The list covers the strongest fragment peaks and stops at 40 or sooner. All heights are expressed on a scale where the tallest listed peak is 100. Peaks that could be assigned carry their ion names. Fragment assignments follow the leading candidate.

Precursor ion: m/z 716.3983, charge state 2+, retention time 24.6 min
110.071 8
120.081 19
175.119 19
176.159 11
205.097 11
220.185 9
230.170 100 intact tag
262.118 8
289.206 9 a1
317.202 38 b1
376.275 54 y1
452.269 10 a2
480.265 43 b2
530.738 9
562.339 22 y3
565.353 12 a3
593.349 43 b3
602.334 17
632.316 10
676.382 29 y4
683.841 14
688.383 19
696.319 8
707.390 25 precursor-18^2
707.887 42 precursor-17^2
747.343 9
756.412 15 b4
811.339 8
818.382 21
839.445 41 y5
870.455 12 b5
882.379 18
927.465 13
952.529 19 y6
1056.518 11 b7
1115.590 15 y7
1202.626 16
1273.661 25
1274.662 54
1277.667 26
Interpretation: (tmt)-SYIYNGEK(tmt) - 99%
Modified residues: a TMT 6/10/11-plex tag on the N-terminus and a TMT 6/10/11-plex tag on K8
Formula: C60[13C]8H104N12[15N]2O19
Neutral mass: 1430.782 Da
Order not shown by the fragments: G6-E7

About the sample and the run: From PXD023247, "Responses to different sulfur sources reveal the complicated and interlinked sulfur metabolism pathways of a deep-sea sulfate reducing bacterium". The material is from Oceanidesulfovibrio marinus. Experimental condition: run type: fraction series; strain: CS1; material: cells. Digestion protease: trypsin. Acquired on Q Exactive Plus with HCD.